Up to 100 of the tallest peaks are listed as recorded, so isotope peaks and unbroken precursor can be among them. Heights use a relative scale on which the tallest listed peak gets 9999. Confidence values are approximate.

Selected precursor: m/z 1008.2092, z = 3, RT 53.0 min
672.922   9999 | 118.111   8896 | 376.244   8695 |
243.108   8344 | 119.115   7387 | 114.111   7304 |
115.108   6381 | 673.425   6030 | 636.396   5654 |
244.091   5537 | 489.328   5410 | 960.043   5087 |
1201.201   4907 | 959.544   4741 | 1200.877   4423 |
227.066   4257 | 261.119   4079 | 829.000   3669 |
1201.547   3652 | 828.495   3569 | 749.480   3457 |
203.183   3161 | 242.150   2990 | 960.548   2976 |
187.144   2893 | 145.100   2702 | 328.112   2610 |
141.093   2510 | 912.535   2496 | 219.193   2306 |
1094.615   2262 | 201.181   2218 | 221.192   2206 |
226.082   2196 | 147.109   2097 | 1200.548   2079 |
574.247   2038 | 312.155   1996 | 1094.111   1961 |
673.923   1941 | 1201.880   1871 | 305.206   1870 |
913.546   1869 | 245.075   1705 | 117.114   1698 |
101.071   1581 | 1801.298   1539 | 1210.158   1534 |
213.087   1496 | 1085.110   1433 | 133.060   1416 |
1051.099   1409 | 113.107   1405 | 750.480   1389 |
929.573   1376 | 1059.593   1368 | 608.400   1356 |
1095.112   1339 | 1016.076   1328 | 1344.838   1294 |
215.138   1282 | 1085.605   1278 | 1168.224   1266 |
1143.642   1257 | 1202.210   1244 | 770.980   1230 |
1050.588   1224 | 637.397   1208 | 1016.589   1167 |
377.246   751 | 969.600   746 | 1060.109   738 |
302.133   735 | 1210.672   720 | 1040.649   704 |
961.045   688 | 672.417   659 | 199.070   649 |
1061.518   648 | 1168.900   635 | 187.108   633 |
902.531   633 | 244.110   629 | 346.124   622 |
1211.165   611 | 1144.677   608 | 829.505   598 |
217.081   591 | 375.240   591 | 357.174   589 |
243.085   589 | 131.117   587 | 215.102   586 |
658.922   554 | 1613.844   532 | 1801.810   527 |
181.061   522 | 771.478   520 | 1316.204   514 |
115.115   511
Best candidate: (itraq8)-ALFLYK(itraq8)PVDFDLSSVDETLQN
Certainty: 99%
PTMs: an iTRAQ 8-plex tag on the N-terminus and an iTRAQ 8-plex tag on K6
Theoretical neutral mass: 3021.6160 Da
Precursor mass error: -3.4 ppm
Share of listed intensity explained: 72%
Cleavages seen: 14 of 20
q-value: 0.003
Neutral mass: 3021.606 Da
Termini: one end was not made by the enzyme
Interpreted peaks:
  133.060 y1
  261.119 y2
  376.244 b1
  489.328 b2
  636.396 b3
  749.480 b4
  912.535 b5
  1344.838 b6
  672.922 b6(2+)
  770.980 b8(2+)
  828.495 b9(2+)
  959.544 b11(2+)
  1016.076 b12(2+)
  1059.593 b13(2+)
  1210.158 b16(2+)
  243.108 y2-H2O
  244.091 y2-NH3
  357.174 y3-NH3
  1050.588 b13-H2O(2+)
  1094.111 b14-H2O(2+)
  1143.642 b15-H2O(2+)
  1316.204 b18-H2O(2+)
  608.400 a3
  187.108 int(SV)
  187.144 int(TL-CO)
  215.102 int(VD)
  215.138 int(TL)
  217.081 int(DE-CO)
  227.066 int(DE-H2O)
  242.150 int(LQ)
  245.075 int(DE)
  302.133 int(SVD)
  312.155 int(PVD)
  574.247 int(PVDFD)
  101.071 Imm-Q
  113.107 tag reporter
  114.111 tag reporter
  115.108 tag reporter
  115.115 tag reporter
  117.114 tag reporter
  118.111 tag reporter
  119.115 tag reporter
  244.110 y2-H2O isotope
  377.246 b1 isotope
  637.397 b3 isotope
  673.425 b6(2+) isotope
  673.923 b6(2+) 2nd isotope
  750.480 b4 isotope
  771.478 b8(2+) isotope
  829.000 b9(2+) isotope
  829.505 b9(2+) 2nd isotope
  913.546 b5 isotope
  960.043 b11(2+) isotope
  960.548 b11(2+) 2nd isotope
  961.045 b11(2+) 3rd isotope
  1051.099 b13-H2O(2+) isotope
  1094.615 b14-H2O(2+) isotope
  1095.112 b14-H2O(2+) 2nd isotope

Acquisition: Origin (species): Trichinella pseudospiralis. Recorded for this sample: material: excretory-secretory products of muscle larvae; time: muscle larva stage; isolates mixed: USA, Australia, Russia (2 channels each). Digestion was done with trypsin. The instrument in this experiment was Q Exactive.